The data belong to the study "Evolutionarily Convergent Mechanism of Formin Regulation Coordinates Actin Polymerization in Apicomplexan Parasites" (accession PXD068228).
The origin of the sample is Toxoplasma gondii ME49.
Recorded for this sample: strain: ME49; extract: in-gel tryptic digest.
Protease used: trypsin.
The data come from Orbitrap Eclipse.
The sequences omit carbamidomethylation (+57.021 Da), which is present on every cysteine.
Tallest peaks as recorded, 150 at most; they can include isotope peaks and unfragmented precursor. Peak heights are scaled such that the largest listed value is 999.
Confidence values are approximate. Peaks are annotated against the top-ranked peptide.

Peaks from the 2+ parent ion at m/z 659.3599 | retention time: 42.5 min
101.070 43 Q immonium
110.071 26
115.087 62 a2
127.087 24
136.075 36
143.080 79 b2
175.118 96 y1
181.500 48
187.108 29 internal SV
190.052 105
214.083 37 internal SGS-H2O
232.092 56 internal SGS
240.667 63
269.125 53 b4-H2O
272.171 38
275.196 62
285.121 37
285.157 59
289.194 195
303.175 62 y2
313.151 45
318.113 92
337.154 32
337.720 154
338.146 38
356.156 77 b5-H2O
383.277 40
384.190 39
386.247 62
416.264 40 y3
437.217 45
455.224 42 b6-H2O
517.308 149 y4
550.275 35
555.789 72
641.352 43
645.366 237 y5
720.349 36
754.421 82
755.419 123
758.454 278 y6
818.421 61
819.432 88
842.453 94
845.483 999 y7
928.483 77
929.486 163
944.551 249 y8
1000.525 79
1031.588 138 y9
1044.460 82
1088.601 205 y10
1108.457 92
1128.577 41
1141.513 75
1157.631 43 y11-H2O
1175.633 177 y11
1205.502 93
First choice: AASGSVSLQTLQR
Conf.: 99%
Not ruled out: none in contention
Mods: none
Formula: C54H96N18O20
Error: +0.3 ppm
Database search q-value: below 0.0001
Observed mass: 1316.705 Da
Order not shown by the fragments: none